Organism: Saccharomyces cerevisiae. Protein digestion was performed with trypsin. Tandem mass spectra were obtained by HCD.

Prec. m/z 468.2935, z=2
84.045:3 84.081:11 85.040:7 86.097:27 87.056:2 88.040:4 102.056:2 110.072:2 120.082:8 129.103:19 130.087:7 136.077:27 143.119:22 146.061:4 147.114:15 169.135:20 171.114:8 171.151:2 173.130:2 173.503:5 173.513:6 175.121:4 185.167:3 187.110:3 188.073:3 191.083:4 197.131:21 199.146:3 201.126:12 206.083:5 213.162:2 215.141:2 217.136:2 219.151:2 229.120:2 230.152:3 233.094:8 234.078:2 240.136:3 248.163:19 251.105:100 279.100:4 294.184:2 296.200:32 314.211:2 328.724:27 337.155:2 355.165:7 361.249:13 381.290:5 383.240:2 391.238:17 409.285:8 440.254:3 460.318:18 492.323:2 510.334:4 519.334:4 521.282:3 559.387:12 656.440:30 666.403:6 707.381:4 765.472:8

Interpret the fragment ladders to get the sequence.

Precursor (2+) at m/z 468.2935: neutral mass 934.572 Da.

y series from the C-terminal end, starting value H2O + H+ (19.018):
y1 147.114: +128.096 = K
y2 294.184: +147.070 = F
y3 391.238: +97.054 = P
y4 519.334: +128.096 = K
y5 666.403: +147.069 = F
y6 765.472: +99.069 = V
Delta mass, final y ion to intact peptide (MH+): 170.11 = perhaps A + V, or G + L/I (order unknown)

That gives <170.11>VFKPFK; these steps do not settle the rest.

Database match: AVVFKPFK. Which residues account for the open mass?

- AV: calculated 170.106, observed 170.11
The whole peptide comes to 934.564 Da, against 934.572 measured.

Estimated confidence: 99%
Identified fragments: 84.081 imm K-NH3, 120.082 imm F, 129.103 y(1)-H2O, 130.087 y(1)-NH3, 143.119 a(2), 147.114 y(1), 171.114 b(2), 294.184 y(2), 383.240 y(6)(2+), 391.238 y(3), 519.334 y(4), 666.403 y(5), 765.472 y(6)
Another precursor seems to contribute: DYPVVITK, 2+, precursor 467.77. Ions: 248.163 y(2), 279.100 b(2), 361.249 y(3), 460.318 y(4), 559.387 y(5), 656.440 y(6)